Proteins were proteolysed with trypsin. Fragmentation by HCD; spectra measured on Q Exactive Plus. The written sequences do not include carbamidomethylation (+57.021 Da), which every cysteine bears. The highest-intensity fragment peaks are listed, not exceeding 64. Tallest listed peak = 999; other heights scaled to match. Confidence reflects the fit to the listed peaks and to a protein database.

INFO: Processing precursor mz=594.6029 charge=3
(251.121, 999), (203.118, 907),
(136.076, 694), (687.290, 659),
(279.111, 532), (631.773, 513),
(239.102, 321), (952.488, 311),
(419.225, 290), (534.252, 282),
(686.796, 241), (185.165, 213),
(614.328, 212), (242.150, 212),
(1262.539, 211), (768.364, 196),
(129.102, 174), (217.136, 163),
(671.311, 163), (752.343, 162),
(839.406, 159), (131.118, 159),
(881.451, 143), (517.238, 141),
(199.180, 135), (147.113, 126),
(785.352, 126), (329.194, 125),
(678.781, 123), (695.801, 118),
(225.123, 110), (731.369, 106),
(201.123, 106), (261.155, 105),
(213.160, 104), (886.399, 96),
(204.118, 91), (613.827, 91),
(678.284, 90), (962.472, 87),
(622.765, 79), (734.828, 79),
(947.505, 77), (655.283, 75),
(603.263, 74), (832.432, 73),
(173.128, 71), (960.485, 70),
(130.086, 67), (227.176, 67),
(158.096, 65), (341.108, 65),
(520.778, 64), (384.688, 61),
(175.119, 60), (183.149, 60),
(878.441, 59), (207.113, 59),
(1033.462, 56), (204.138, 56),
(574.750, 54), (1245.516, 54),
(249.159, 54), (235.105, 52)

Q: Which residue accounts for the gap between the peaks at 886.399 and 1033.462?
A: The residue matching the gap of 147.063 is phenylalanine (F), residue mass 147.068.

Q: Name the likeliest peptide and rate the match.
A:
  FMIQGGDFTNHN(deam)GTGGK	firm, 99%

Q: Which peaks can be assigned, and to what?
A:
| m/z | ion |
|---|---|
| 129.102 | y1-18 |
| 130.086 | y1-17 |
| 147.113 | y1 |
| 242.150 | internal-IQ |
| 251.121 | a2 |
| 261.155 | y3 |
| 419.225 | y5 |
| 517.238 | y10(2+) |
| 534.252 | y6 |
| 574.750 | y11(2+) |
| 603.263 | y12(2+) |
| 622.765 | y13-18(2+) |
| 631.773 | y13(2+) |
| 671.311 | y7 |
| 686.796 | y14-18(2+) |
| 687.290 | y14-17(2+) |
| 695.801 | y14(2+) |
| 752.343 | y15(2+) |
| 785.352 | y8 |
| 886.399 | y9 |
| 1033.462 | y10 |
| 1245.516 | y13-17 |
| 1262.539 | y13 |

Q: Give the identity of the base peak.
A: The m/z 251.121 peak is a2, meaning the first 2 residues (FM), charge 1+, minus CO.

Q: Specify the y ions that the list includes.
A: y1, y3, y5, y6, y7, y8, y9, y10, y11, y12, y13, y14 and y15.

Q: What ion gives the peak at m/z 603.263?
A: The m/z 603.263 peak is y12(2+), meaning the last 12 residues (GDFTNHNGTGGK), charge 2+.

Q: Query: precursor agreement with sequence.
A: Expected m/z 594.6019; deviation +1.7 ppm.